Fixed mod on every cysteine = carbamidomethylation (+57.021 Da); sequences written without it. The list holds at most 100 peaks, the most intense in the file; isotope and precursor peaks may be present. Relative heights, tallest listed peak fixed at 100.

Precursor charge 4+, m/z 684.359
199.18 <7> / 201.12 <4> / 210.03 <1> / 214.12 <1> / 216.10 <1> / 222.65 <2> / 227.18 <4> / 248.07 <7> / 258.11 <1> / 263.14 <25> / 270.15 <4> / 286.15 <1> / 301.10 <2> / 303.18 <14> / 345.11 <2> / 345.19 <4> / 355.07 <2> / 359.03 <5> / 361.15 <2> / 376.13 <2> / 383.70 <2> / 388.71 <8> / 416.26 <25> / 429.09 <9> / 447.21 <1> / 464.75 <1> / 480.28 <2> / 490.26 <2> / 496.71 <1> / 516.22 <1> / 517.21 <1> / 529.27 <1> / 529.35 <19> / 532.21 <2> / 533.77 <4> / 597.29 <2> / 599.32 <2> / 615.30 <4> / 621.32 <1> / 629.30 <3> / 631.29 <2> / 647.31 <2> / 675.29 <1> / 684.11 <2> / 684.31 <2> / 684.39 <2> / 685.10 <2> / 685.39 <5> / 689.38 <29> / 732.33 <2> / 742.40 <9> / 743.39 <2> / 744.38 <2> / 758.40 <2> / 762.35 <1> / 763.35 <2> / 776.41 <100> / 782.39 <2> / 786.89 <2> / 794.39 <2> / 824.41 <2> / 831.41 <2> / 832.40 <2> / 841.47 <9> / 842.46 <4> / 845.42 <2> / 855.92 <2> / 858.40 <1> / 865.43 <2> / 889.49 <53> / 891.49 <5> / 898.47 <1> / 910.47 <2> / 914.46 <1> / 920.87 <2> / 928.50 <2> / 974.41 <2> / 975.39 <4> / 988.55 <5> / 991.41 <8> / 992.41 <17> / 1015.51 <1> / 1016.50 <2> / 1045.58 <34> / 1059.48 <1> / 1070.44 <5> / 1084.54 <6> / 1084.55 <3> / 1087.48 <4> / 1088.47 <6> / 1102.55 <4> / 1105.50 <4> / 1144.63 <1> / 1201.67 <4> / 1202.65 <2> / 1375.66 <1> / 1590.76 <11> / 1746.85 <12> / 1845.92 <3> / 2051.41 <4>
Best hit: ILKEEEVSSSLCSAGVGVISCIIQR [near certain]
Elemental formula: C115H200N32O40S2
Calculated mass: 2733.4041 Da
Bonds covered: 16 of 24
Observed mass: 2733.407 Da
Order not fixed by the main ion series: K3-E6, L11-C12, S13-A14, Q24-R25
Peak annotations:
303.18: y2
416.26: y3
529.35: y4
689.38: y5
345.19: y5(2+)
776.41: y6
388.71: y6(2+)
889.49: y7
988.55: y8
1045.58: y9
1201.67: y11
227.18: b2
742.40: b6
841.47: b7
928.50: b8
464.75: b8(2+)
1102.55: b10
1375.66: b12
1590.76: b15
845.42: b16(2+)
1746.85: b17
1845.92: b18
286.15: y2-NH3
758.40: y6-H2O
1084.55: b10-H2O
599.32: b11-H2O(2+)
786.89: b15-H2O(2+)
865.43: b17-NH3(2+)
914.46: b18-H2O(2+)
199.18: a2
201.12: SL internal
214.12: GVG internal
216.10: SAG internal
248.07: CS internal
361.15: SLC internal
376.13: CSAG internal

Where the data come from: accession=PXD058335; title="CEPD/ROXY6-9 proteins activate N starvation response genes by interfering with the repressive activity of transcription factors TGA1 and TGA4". This sample is of Arabidopsis thaliana origin. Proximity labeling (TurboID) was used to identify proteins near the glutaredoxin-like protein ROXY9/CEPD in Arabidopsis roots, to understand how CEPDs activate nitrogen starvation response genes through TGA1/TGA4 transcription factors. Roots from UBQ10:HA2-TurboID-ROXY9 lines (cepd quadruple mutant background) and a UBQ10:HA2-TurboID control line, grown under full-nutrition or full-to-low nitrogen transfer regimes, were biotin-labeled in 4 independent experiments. The sample: strain: Col-0; material: root; treatment: biotin 150 µM, 1 h; extract: streptavidin pull-down of biotinylated proteins. The protease used was trypsin. Instrument | Q Exactive HF. Fragment peaks have been charge-reduced to 1+ wherever their charge could be determined.